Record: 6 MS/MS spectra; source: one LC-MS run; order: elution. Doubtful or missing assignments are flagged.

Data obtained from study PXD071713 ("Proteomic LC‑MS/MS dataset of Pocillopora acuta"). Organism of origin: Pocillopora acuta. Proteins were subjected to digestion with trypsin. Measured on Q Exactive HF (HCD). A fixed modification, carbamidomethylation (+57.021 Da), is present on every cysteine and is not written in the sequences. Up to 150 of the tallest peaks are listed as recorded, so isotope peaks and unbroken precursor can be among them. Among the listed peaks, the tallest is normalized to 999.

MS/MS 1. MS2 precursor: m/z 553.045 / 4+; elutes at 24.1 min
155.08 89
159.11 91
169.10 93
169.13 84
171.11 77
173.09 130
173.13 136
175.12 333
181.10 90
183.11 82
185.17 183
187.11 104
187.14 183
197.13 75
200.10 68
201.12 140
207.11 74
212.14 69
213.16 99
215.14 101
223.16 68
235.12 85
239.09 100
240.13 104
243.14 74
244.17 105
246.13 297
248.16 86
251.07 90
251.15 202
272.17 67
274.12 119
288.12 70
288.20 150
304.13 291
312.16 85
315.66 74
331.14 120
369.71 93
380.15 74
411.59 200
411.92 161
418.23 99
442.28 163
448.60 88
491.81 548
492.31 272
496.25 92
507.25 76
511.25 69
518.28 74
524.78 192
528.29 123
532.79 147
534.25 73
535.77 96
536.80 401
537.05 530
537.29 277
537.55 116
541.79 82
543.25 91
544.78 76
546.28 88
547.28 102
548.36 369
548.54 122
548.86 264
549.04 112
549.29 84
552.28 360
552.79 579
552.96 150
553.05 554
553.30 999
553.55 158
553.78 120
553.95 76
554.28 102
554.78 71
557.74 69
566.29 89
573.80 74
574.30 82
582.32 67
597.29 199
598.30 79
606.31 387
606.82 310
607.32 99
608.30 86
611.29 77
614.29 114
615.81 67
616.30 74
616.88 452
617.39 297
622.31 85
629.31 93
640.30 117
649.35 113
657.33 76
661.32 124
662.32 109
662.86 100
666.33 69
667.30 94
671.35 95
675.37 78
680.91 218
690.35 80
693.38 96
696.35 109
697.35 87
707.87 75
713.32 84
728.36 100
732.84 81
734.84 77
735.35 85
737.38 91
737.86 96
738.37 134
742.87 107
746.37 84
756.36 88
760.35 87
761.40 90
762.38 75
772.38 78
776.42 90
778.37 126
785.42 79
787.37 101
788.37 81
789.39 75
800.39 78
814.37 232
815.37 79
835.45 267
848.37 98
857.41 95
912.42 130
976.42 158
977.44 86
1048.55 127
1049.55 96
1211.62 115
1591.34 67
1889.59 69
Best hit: GREGEM(ox)TAQHIVLATGLRPR as its M+1 isotope [low, 55%]
Assignments: 175.12 [y1]; 272.17 [y2]; 380.15 [b7-H2O^2+]; 411.59 [y11^3+]; 411.92 [y11^3+ M+1]; 442.28 [y8^2+]; 491.81 [y9^2+]; 492.31 [y9^2+ M+1]; 536.80 [precursor-CH4SO^4+]; 537.05 [precursor-CH4SO^4+ M+1]; 548.36 [y10^2+]; 548.54 [precursor-NH3^4+]; 548.86 [y10^2+ M+1]; 552.79 [precursor^4+]; 553.05 [precursor^4+ M+1]; 553.30 [precursor^4+ M+2]; 553.55 [precursor^4+ M+3]; 616.88 [y11^2+]; 680.91 [y12^2+]; 713.32 [b7-CH4SO]; 746.37 [b14-H2O^2+]; 848.37 [b8]; 912.42 [b9-CH4SO]; 976.42 [b9]

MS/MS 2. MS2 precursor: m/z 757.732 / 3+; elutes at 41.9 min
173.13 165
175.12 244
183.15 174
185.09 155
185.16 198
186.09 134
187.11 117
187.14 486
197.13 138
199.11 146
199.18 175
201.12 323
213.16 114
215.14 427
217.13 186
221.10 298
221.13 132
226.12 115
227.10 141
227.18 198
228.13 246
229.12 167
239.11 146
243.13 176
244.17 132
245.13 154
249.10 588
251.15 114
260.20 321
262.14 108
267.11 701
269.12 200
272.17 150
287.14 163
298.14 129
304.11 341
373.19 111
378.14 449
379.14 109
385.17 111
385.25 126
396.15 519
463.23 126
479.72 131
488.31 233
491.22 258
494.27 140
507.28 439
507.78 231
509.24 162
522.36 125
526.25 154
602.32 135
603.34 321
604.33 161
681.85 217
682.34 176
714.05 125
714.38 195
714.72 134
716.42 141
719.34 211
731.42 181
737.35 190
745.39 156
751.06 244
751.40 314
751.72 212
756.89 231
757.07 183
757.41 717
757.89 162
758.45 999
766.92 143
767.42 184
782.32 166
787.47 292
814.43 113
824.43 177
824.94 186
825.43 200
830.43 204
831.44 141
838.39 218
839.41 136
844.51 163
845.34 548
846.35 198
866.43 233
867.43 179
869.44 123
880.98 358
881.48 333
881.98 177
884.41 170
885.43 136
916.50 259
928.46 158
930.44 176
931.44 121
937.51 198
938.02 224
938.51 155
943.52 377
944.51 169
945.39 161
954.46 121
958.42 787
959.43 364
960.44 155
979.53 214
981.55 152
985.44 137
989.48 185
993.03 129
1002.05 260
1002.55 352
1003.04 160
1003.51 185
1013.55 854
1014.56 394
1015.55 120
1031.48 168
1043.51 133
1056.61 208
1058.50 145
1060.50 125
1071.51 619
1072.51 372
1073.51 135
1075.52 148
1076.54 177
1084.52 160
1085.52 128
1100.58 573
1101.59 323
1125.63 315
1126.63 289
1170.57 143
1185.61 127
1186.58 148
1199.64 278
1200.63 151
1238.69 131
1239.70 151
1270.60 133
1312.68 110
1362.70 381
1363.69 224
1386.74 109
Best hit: EHEIIDFFLGSHLKDEVLK as its M+2 isotope [very high, 99%]
PTMs: none
Assignments: 239.11 [a2]; 249.10 [b2-H2O]; 260.20 [y2]; 267.11 [b2]; 378.14 [b3-H2O]; 379.14 [b3-H2O M+1]; 396.15 [b3]; 488.31 [y4]; 491.22 [b4-H2O]; 494.27 [int(HLKD)]; 509.24 [b4]; 603.34 [y5]; 719.34 [b6-H2O]; 731.42 [y6]; 737.35 [b6]; 751.06 [precursor-H2O^3+]; 751.40 [precursor-H2O^3+ M+1]; 757.07 [precursor^3+]; 757.41 [precursor^3+ M+1]; 766.92 [y13^2+]; 824.43 [y14^2+]; 824.94 [y14^2+ M+1]; 825.43 [b14-NH3^2+]; 844.51 [y7]; 880.98 [y15^2+]; 881.48 [y15^2+ M+1]; 881.98 [y15^2+ M+2]; 884.41 [b7]; 937.51 [y16^2+]; 938.02 [y16^2+ M+1]; 993.03 [y17-H2O^2+]; 1002.05 [y17^2+]; 1002.55 [y17^2+ M+1]; 1003.04 [y17^2+ M+2]; 1031.48 [b8]; 1125.63 [y10]; 1126.63 [y10 M+1]; 1238.69 [y11]; 1239.70 [y11 M+1]; 1270.60 [b11-H2O]

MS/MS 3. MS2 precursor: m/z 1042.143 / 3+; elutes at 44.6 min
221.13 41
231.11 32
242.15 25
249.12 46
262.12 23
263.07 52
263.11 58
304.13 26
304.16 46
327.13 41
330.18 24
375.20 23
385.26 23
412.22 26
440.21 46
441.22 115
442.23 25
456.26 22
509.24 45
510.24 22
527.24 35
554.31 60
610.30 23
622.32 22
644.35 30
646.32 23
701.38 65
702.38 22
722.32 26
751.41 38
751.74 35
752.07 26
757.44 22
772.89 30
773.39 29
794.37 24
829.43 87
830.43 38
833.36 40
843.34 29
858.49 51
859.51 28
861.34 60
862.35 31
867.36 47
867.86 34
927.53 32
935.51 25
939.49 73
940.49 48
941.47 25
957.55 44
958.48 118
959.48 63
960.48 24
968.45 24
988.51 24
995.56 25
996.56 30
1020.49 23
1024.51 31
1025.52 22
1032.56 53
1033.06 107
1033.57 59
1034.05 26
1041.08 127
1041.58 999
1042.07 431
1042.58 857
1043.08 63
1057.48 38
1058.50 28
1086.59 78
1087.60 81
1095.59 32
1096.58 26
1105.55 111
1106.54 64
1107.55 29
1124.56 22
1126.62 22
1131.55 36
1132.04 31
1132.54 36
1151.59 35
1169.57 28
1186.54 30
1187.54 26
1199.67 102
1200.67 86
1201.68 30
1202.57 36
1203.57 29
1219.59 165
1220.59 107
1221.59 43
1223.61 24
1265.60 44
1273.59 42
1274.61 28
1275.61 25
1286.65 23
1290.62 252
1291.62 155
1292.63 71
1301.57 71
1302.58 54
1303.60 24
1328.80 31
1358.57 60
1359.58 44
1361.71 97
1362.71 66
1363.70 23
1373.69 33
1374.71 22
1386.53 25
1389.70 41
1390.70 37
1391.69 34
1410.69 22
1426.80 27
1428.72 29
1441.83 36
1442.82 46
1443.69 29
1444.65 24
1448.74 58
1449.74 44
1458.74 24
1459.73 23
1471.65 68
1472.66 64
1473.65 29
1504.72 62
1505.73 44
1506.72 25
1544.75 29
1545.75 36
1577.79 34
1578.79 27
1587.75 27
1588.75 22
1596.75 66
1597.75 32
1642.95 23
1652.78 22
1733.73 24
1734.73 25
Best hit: FTVDCTHPVEDGIM(ox)DVANFEQFLHER as its M+2 isotope [very high, 99%]
PTMs: oxidation on M14 | Source protein: Large ribosomal subunit protein eL22 (pdam_00024707, A0A3M6UBZ1) | Residues: 16-41
Assignments: 221.13 [a2]; 231.11 [b2-H2O]; 249.12 [b2]; 262.12 [int(NF)]; 263.07 [int(M(ox)D)]; 304.16 [y2]; 330.18 [b3-H2O]; 441.22 [y3]; 442.23 [y3 M+1]; 554.31 [y4]; 610.30 [y9^2+]; 701.38 [y5]; 702.38 [y5 M+1]; 829.43 [y6]; 830.43 [y6 M+1]; 843.34 [b7-H2O]; 867.36 [b15^2+]; 867.86 [b15^2+ M+1]; 958.48 [y7]; 959.48 [y7 M+1]; 960.48 [y7 M+2]; 1057.48 [b9]; 1105.55 [y8]; 1106.54 [y8 M+1]; 1107.55 [y8 M+2]; 1131.55 [y19^2+]; 1132.04 [y19^2+ M+1]; 1132.54 [y19^2+ M+2]; 1186.54 [b10]; 1187.54 [b10 M+1]; 1202.57 [y9-NH3]; 1203.57 [y9-NH3 M+1]; 1219.59 [y9]; 1220.59 [y9 M+1]; 1221.59 [y9 M+2]; 1273.59 [y10-NH3]; 1290.62 [y10]; 1291.62 [y10 M+1]; 1292.63 [y10 M+2]; 1301.57 [b11]; 1302.58 [b11 M+1]; 1358.57 [b12]; 1359.58 [b12 M+1]; 1389.70 [y11]; 1390.70 [y11 M+1]; 1391.69 [y11 M+2]; 1471.65 [b13]; 1472.66 [b13 M+1]; 1473.65 [b13 M+2]; 1504.72 [y12]; 1505.73 [y12 M+1]; 1506.72 [y12 M+2]; 1587.75 [y13-CH4SO]; 1588.75 [y13-CH4SO M+1]; 1733.73 [b15]; 1734.73 [b15 M+1]

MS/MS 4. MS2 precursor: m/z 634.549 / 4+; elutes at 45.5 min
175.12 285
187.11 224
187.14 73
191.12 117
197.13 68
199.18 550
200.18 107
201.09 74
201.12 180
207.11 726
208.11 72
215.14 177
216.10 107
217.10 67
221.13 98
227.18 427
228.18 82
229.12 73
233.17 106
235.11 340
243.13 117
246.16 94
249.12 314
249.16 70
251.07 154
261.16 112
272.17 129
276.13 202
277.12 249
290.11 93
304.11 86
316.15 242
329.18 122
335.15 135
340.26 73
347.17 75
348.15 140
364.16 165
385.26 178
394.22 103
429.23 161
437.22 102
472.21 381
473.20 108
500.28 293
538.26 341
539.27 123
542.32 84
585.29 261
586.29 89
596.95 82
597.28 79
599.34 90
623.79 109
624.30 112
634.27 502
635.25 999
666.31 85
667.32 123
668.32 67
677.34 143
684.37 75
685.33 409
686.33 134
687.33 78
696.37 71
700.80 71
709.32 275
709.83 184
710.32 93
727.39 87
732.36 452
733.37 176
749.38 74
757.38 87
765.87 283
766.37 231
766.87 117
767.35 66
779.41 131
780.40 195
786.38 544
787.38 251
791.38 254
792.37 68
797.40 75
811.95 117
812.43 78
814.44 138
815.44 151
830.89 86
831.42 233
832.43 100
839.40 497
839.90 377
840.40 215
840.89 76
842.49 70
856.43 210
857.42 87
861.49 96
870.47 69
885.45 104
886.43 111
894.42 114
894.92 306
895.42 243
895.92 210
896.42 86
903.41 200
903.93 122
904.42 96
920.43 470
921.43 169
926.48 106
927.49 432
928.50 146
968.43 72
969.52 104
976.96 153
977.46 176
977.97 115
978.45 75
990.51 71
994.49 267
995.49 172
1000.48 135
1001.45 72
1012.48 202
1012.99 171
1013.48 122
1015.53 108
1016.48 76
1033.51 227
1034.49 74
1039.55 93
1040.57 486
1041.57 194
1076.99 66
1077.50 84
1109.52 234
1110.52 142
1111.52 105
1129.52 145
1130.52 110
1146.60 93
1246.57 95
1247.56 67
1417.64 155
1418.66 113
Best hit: FSFEAFQFLGNHDYVFIHCR as its M+1 isotope [very high, 99%]
PTMs: only the fixed ones
Assignments: 175.12 [y1]; 207.11 [a2]; 208.11 [a2 M+1]; 217.10 [b2-H2O]; 235.11 [b2]; 335.15 [y2]; 348.15 [int(FEA)]; 472.21 [y3]; 585.29 [y4]; 586.29 [y4 M+1]; 623.79 [y9^2+]; 624.30 [y9^2+ M+1]; 709.32 [y11^2+]; 709.83 [y11^2+ M+1]; 732.36 [y5]; 733.37 [y5 M+1]; 765.87 [y12^2+]; 766.37 [y12^2+ M+1]; 766.87 [y12^2+ M+2]; 767.35 [y18^3+]; 830.89 [y13-NH3^2+]; 831.42 [y6]; 832.43 [y6 M+1]; 839.40 [y13^2+]; 839.90 [y13^2+ M+1]; 840.40 [y13^2+ M+2]; 894.42 [y14-H2O^2+]; 894.92 [y14-NH3^2+]; 895.42 [y14-NH3^2+ M+1]; 895.92 [y14-NH3^2+ M+2]; 896.42 [y14-NH3^2+ M+3]; 976.96 [y15^2+]; 977.46 [y15^2+ M+1]; 977.97 [y15^2+ M+2]; 994.49 [y7]; 995.49 [y7 M+1]; 1012.48 [y16^2+]; 1012.99 [y16^2+ M+1]; 1013.48 [y16^2+ M+2]; 1109.52 [y8]; 1110.52 [y8 M+1]; 1111.52 [y8 M+2]; 1246.57 [y9]; 1417.64 [y11]

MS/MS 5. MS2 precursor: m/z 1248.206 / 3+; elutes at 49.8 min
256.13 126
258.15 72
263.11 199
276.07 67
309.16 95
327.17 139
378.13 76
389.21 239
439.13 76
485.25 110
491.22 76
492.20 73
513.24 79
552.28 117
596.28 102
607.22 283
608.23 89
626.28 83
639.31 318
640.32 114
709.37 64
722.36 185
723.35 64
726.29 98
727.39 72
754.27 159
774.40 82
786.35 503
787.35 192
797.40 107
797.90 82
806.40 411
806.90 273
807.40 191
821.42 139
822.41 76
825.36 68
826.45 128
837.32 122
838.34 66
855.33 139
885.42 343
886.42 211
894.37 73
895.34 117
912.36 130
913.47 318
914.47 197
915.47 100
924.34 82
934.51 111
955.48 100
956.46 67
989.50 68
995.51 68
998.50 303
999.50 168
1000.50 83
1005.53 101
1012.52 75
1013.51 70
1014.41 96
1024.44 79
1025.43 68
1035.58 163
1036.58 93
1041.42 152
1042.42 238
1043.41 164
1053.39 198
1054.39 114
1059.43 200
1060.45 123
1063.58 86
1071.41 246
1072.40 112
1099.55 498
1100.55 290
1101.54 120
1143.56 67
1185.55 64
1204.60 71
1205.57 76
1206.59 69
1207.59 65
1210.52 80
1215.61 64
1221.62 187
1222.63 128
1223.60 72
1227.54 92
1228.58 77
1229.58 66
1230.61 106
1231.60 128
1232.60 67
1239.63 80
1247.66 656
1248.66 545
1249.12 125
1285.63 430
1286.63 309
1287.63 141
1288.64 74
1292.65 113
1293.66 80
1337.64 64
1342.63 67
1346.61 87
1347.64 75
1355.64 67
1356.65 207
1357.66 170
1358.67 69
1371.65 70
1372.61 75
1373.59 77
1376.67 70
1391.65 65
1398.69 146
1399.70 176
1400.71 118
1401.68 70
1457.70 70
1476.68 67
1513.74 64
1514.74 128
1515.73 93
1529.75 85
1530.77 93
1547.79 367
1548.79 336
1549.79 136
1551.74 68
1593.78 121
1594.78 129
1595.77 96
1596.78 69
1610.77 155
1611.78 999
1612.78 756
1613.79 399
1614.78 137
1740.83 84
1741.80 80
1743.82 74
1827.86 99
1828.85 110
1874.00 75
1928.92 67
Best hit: LFDDYGNSFPAYCDFTSEPGTAWTLVM(ox)SYNQK as its M+2 isotope [very high, 99%]
PTMs: oxidation on M27 | Source protein: Fibrinogen C-terminal domain-containing protein (pdam_00023543, A0A3M6TLC3) | Residues: 73-104
Assignments: 256.13 [int(PGT)]; 258.15 [y2-NH3]; 276.07 [int(CD)]; 327.17 [int(PGTA)]; 378.13 [int(FDD)]; 389.21 [y3]; 439.13 [int(YCD)]; 491.22 [b4]; 552.28 [y4]; 607.22 [int(PAYCD)]; 639.31 [y5]; 640.32 [y5 M+1]; 774.40 [y14-CH4SO^2+]; 786.35 [y6]; 787.35 [y6 M+1]; 797.40 [y14-H2O^2+]; 797.90 [y14-H2O^2+ M+1]; 806.40 [y14^2+]; 806.90 [y14^2+ M+1]; 807.40 [y14^2+ M+2]; 821.42 [y7-CH4SO]; 885.42 [y7]; 886.42 [y7 M+1]; 894.37 [b8-H2O]; 895.34 [b8-NH3]; 912.36 [b8]; 956.46 [y17-NH3^2+]; 998.50 [y8]; 999.50 [y8 M+1]; 1000.50 [y8 M+2]; 1041.42 [b9-H2O]; 1042.42 [b9-NH3]; 1059.43 [b9]; 1060.45 [b9 M+1]; 1099.55 [y9]; 1100.55 [y9 M+1]; 1101.54 [y9 M+2]; 1210.52 [b11-NH3]; 1221.62 [y10-CH4SO]; 1222.63 [y10-CH4SO M+1]; 1227.54 [b11]; 1285.63 [y10]; 1286.63 [y10 M+1]; 1287.63 [y10 M+2]; 1288.64 [y10 M+3]; 1356.65 [y11]; 1357.66 [y11 M+1]; 1358.67 [y11 M+2]; 1372.61 [b12-H2O]; 1373.59 [b12-NH3]; 1457.70 [y12]; 1514.74 [y13]; 1547.79 [y14-CH4SO]; 1548.79 [y14-CH4SO M+1]; 1549.79 [y14-CH4SO M+2]; 1593.78 [y14-H2O]; 1594.78 [y14-H2O M+1]; 1595.77 [y14-H2O M+2]; 1596.78 [y14-H2O M+3]; 1611.78 [y14]; 1612.78 [y14 M+1]; 1613.79 [y14 M+2]; 1740.83 [y15]; 1827.86 [y16]; 1828.85 [y16 M+1]; 1928.92 [y17]

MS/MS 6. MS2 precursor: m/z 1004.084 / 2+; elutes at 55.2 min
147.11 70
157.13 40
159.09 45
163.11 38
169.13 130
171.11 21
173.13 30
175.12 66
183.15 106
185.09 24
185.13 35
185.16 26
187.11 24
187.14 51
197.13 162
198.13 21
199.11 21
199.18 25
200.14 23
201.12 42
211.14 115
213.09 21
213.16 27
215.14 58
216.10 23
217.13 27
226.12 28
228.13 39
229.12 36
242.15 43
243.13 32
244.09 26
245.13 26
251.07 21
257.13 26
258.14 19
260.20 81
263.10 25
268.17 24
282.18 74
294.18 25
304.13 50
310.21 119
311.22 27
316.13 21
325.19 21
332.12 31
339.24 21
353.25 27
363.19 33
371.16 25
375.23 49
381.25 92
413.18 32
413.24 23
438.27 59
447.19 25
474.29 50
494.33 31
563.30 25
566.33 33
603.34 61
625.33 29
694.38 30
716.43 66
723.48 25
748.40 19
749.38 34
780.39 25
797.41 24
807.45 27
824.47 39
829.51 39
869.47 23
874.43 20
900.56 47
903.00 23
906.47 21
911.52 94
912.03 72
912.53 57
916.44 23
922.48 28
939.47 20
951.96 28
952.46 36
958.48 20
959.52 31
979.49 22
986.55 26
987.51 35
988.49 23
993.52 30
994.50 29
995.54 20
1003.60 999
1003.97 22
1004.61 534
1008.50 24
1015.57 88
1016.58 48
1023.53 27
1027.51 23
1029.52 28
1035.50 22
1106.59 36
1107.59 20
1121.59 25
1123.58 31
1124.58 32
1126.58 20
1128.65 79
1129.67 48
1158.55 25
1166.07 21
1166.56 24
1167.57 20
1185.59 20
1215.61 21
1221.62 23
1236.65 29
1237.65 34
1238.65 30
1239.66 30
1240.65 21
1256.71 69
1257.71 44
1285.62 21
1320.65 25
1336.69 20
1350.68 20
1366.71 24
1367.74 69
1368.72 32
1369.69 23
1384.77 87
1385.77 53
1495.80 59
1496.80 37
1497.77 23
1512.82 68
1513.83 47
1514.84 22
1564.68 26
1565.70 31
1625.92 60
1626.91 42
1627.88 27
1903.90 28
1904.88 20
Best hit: ALPVLQQQIDALLEVDIK as its M+1 isotope [very high, 99%]
PTMs: none
Assignments: 147.11 [y1]; 157.13 [a2]; 185.13 [b2]; 260.20 [y2]; 282.18 [b3]; 310.21 [int(LPV)]; 311.22 [int(LPV) M+1]; 353.25 [a4]; 375.23 [y3]; 381.25 [b4]; 413.24 [int(IDAL)]; 438.27 [int(PVLQ)]; 474.29 [y4]; 494.33 [b5]; 603.34 [y5]; 716.43 [y6]; 748.40 [y13-NH3^2+]; 829.51 [y7]; 903.00 [y16-NH3^2+]; 911.52 [y16^2+]; 912.03 [y16^2+ M+1]; 912.53 [y16^2+ M+2]; 1015.57 [y9]; 1016.58 [y9 M+1]; 1128.65 [y10]; 1256.71 [y11]; 1257.71 [y11 M+1]; 1367.74 [y12-NH3]; 1384.77 [y12]; 1385.77 [y12 M+1]; 1495.80 [y13-NH3]; 1496.80 [y13-NH3 M+1]; 1512.82 [y13]; 1513.83 [y13 M+1]; 1514.84 [y13 M+2]; 1625.92 [y14]; 1626.91 [y14 M+1]